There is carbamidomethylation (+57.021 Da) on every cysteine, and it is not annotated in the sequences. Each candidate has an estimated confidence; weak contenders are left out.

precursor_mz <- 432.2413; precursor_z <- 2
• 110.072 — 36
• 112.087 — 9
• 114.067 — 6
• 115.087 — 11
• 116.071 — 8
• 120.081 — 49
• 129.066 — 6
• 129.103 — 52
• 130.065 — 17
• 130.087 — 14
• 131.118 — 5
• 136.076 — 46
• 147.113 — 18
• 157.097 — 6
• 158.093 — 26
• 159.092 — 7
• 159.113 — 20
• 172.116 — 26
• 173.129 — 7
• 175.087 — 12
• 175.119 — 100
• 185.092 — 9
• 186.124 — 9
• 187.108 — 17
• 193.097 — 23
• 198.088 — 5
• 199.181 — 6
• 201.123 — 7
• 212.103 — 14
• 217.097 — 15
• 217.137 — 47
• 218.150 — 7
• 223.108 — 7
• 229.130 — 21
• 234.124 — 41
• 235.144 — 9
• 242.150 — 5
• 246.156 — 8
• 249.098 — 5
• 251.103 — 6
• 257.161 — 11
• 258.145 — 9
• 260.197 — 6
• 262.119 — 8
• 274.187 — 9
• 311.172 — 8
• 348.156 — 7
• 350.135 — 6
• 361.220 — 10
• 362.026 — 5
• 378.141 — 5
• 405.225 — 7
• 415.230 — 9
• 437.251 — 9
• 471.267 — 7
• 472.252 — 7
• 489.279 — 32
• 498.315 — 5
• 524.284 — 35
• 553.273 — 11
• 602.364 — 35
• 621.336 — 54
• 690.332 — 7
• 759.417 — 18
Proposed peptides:
#1 NFIQSVR - confident
Formula: C38H62N12O11; Monoisotopic mass: 862.4661 Da; Matched intensity: 32%; Protein: Histone deacetylase complex subunit SAP30L (Sap30l, Q5SQF8); Position in protein: 78-84
Ion assignments: y1 at 175.119, imm. F at 120.081, a2 at 234.124, y5 at 602.364, y4 at 489.279, y1-NH3 at 158.093, y2-NH3 at 257.161, y3 at 361.220, y2 at 274.187, imm. R-NH3 at 112.087, b2 at 262.119, y4-NH3 at 472.252, y4-H2O at 471.267

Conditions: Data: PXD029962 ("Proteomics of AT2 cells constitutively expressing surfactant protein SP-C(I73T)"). The sample originates from Mus musculus. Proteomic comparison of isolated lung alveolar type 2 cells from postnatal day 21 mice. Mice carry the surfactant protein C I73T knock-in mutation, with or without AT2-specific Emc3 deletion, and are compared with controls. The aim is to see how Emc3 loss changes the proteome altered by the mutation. Conditions of this sample: strain: C57BL/6J; material: isolated lung alveolar type 2 cells; genotype: wild type (WT/CreERT). Protease for the digest: trypsin. Peptides were fragmented with HCD and the spectra were recorded on Q Exactive HF.